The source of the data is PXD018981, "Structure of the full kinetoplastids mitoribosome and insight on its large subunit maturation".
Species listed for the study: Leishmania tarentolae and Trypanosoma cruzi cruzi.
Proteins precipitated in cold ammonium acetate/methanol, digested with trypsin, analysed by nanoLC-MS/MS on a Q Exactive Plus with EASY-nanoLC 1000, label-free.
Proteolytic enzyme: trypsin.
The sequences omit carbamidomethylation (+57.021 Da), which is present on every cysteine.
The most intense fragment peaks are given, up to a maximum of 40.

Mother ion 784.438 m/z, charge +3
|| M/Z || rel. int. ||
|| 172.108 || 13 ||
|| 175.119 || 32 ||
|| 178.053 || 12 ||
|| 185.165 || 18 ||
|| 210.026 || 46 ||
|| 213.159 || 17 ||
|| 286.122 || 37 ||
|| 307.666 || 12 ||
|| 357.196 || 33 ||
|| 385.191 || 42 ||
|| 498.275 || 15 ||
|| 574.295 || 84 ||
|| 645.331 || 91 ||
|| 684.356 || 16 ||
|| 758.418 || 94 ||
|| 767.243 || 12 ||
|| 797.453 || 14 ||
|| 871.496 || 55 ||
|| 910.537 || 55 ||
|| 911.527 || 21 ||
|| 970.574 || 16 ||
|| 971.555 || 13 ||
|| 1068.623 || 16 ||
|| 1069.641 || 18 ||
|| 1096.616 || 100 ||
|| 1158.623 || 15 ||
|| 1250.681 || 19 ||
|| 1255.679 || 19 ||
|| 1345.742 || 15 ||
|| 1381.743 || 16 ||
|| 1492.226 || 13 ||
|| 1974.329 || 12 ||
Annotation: 175.119: y1, 574.295: y5, 645.331: y6, 758.418: y7, 871.496: y8, 970.574: y9, 1158.623: y11, 1255.679: y12, 213.159: b2, 684.356: b6, 797.453: b7, 910.537: b8, 1096.616: b9, 1250.681: b11, 1381.743: b12, 185.165: a2, 1068.623: a9, 286.122: PGM internal, 385.191: PGMV internal, 498.275: PGMVL internal
Best candidate: VIADREILWPGMVLLAGNVER
Assignment confidence: near certain, 99%
Mods: none | Calculated monoisotopic mass: 2350.2831 Da | Share of listed intensity explained: 78% | Cleavages seen: 13 of 20 | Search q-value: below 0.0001 | Protein: Large ribosomal subunit protein uL15/eL18 domain-containing protein (LtaPh_1600200, A0A640KE63) | Protein positions: 255-275 | Protein's organism: Leishmania tarentolae | Observed mass: 2350.292 Da